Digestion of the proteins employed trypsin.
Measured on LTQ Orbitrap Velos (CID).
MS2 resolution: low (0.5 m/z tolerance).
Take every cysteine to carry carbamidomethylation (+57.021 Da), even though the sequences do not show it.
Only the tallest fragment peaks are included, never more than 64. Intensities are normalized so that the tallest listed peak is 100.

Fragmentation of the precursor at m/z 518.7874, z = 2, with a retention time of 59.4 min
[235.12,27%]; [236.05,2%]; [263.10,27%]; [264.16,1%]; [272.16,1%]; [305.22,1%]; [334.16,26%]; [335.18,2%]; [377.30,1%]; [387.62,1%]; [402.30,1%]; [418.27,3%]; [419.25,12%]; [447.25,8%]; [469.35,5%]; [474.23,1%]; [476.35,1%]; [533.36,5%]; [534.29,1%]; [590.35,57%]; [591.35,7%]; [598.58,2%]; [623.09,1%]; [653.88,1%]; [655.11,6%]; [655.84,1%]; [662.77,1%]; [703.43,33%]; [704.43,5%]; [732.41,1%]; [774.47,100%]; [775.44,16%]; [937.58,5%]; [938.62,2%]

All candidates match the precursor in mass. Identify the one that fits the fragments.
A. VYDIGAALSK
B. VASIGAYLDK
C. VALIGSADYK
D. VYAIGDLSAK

D.

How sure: 99%
Ions assigned: 305.22 y3, 418.27 y4, 533.36 y5, 590.35 y6, 703.43 y7, 774.47 y8, 937.58 y9, 469.35 y9^2, 263.10 b2, 334.16 b3, 447.25 b4, 732.41 b7, 235.12 a2, 419.25 a4, 534.29 y5 iso1, 775.44 y8 iso1, 938.62 y9 iso1